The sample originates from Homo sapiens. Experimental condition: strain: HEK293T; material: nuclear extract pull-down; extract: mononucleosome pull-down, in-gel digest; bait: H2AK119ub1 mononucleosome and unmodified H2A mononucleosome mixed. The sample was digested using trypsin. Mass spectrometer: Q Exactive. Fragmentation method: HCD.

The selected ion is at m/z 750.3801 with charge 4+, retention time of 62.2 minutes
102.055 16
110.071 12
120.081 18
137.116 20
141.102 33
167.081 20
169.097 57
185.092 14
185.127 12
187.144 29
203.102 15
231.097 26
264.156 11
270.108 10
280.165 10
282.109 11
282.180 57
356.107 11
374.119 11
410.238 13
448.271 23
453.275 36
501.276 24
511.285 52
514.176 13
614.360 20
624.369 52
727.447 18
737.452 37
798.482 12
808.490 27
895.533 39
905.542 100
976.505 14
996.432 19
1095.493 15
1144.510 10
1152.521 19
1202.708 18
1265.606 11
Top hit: K[Label:13C(6)15N(2)]TQEQDEEVGLGTEEDPSLPALLTQPR[Label:13C(6)15N(4)] - 0.99
Modifications: a heavy SILAC label on K1 and a heavy SILAC label on R27; Theoretical neutral mass: 2997.4898 Da; Precursor error: +0.5 ppm; Matched intensity: 69%; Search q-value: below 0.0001; Protein's organism: Homo sapiens
Peak labels: 905.542: y8, 282.180: y2, 169.097: internal-PA, 511.285: y4, 624.369: y5, 737.452: y6, 453.275: y8^2, 141.102: internal-PA-CO, 808.490: y7, 231.097: internal-TE, 167.081: internal-PS-H2O, 996.432: b8, 1152.521: b10, 1202.708: y11, 102.055: Imm-E, 1095.493: b9, 203.102: internal-TE-CO, 185.092: internal-PS, 410.238: y3, 185.127: y1, 374.119: internal-DEE, 356.107: internal-DEE-H2O, 1265.606: b11